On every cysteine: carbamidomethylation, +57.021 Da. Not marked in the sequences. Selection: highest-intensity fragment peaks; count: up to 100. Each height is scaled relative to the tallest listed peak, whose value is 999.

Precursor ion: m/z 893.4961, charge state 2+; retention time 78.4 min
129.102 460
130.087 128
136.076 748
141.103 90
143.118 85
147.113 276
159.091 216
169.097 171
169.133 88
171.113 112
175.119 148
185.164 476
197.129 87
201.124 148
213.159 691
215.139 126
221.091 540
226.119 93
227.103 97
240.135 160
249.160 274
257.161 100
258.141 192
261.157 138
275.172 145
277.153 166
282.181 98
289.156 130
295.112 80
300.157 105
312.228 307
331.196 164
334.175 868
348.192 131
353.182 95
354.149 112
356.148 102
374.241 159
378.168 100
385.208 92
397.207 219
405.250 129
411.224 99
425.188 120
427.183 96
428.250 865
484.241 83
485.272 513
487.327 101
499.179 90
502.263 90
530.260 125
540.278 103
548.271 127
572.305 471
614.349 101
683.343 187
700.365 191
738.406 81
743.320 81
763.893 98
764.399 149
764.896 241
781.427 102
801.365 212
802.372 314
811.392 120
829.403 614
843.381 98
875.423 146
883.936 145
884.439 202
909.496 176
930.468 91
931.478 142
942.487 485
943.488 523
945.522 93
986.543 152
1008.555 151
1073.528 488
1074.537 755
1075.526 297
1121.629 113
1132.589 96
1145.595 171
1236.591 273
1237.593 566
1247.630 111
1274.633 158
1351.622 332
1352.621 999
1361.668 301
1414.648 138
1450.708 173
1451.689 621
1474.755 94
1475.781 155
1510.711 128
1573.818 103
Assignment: VIVLSEAEEESLILNK [fairly confident]
Formula: C79H136N18O28; Monoisotopic mass: 1784.9771 Da; Precursor mass error: +0.3 ppm; Neutral mass: 1784.978 Da; Residues whose order the peaks leave open: V1-I2, A7-E8, E9-L12
Peak labels: y1-H2O 129.102; y1-NH3 130.087; y1 147.113; a2 185.164; b2 213.159; y2 261.157; b3 312.228; y3 374.241; y4 487.327; y8 945.522; y10 1145.595; y11 1274.633; y12 1361.668; y13 1474.755; y14 1573.818

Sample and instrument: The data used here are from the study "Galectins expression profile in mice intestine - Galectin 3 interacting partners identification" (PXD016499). Taxon: Mus musculus. Recorded for this sample: strain: C57BL/6; material: jejunum enterocytes. Digestion was done with trypsin. Method used for fragmentation: HCD.